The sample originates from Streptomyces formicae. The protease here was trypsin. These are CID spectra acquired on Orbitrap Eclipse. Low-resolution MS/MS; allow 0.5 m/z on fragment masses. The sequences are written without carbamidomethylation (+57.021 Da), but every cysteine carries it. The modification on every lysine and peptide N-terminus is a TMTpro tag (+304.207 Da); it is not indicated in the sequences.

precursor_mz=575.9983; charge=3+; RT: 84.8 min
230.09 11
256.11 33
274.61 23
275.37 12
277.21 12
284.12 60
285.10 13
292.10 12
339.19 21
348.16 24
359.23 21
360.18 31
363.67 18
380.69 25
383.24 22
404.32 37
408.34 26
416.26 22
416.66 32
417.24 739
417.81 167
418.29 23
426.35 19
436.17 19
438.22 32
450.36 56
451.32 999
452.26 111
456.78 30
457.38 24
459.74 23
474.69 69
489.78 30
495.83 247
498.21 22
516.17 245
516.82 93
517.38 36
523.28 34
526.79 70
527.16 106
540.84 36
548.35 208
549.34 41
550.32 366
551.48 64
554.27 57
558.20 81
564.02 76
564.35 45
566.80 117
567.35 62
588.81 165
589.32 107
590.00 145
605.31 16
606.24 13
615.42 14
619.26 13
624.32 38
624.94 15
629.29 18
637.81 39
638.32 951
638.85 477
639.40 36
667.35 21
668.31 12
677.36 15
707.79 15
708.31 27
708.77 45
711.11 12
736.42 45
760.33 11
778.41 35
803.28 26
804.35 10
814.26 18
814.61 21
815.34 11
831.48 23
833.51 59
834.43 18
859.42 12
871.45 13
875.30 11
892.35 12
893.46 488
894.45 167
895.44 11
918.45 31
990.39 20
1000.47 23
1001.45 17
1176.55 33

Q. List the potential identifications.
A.
  VWSTDPWVK (confidence 99%)

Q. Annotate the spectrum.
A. 451.32 y1, 550.32 y2, 736.42 y3, 833.51 y4, 417.24 y4^2+, 404.32 b1, 778.41 b4, 893.46 b5, 495.83 b6^2+, 1176.55 b7, 588.81 b7^2+, 638.32 b8^2+, 516.17 y6-H2O^2+, 452.26 y1 M+1, 551.48 y2 M+1, 834.43 y4 M+1, 894.45 b5 M+1

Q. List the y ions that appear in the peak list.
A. y1, y2, y3 and y4.

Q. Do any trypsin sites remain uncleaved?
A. Zero missed sites.

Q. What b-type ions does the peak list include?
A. b1, b4, b5, b6, b7 and b8.

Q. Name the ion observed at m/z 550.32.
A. Assignment for m/z 550.32: y2, i.e. the last 2 residues (VK), charge 1+.